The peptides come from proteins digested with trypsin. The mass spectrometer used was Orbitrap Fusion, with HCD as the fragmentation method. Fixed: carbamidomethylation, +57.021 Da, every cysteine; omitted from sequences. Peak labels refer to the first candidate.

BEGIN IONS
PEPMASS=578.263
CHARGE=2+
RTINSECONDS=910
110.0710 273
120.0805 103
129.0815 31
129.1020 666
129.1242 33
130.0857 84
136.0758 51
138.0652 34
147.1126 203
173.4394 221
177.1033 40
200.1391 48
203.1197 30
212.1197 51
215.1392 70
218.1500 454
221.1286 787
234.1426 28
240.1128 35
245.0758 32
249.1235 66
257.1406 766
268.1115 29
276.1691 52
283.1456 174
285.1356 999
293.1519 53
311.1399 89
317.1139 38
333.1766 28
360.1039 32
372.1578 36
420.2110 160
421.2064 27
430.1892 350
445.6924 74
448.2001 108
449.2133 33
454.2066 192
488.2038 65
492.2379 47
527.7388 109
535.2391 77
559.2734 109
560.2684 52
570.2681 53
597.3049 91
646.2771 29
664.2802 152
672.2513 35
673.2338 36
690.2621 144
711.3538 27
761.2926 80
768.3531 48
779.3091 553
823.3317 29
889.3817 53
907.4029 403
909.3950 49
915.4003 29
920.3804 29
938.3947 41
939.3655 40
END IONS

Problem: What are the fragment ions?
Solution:
147.1126,y1
218.1500,y2
333.1766,y3
420.2110,y4
535.2391,y5
664.2802,y6
779.3091,y7
907.4029,y8
454.2066,y8²⁺
527.7388,y9²⁺
249.1235,b2
492.2379,b4
129.1020,y1-H2O
130.0857,y1-NH3
200.1391,y2-H2O
646.2771,y6-H2O
761.2926,y7-H2O
889.3817,y8-H2O
445.6924,y8-NH3²⁺
920.3804,b8-H2O
221.1286,a2
245.0758,DE internal
276.1691,FK internal
360.1039,DED internal
120.0805,F immonium

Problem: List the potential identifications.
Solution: TFKDEDSDAK
Confidence in the match: confident